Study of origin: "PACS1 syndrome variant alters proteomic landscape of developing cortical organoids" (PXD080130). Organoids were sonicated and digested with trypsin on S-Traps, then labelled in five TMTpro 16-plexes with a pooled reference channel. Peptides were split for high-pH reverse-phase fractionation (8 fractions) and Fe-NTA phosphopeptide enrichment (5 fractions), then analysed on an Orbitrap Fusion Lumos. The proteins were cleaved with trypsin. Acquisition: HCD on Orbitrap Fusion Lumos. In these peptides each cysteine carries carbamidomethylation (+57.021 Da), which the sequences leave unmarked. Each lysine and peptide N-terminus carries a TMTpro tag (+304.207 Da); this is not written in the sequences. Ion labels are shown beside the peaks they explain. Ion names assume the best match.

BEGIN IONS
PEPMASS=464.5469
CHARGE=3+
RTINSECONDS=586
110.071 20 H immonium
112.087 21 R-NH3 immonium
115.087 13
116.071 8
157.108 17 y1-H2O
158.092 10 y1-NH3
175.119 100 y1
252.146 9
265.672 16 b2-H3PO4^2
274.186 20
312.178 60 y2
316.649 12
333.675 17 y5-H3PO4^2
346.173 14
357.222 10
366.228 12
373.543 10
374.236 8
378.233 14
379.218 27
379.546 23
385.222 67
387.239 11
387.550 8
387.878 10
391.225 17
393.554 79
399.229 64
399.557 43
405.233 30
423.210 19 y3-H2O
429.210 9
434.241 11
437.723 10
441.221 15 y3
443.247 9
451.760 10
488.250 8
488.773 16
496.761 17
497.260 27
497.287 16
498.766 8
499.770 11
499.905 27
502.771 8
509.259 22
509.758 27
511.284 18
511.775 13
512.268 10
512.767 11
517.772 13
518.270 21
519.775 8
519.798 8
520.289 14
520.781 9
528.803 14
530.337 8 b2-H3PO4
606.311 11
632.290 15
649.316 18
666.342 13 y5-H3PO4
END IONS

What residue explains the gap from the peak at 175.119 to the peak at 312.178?
The two peaks differ by 137.059; this matches histidine (H), residue mass 137.059.

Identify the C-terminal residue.
The residue is arginine (R).

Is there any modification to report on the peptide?
Yes; phosphorylation on S1 and phosphorylation on S3.

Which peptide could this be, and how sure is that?
  S(ph)RS(ph)REHR (99%)

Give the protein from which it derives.
Putative RNA-binding protein Luc7-like 2 (LUC7L2, Q9Y383), residues 271 to 277.

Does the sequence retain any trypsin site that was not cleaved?
Missed after R2 and R4; count 2.

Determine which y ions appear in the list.
y1, y2 and y3.

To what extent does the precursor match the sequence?
m/z calculated: 464.5470. Resulting error: -0.3 ppm.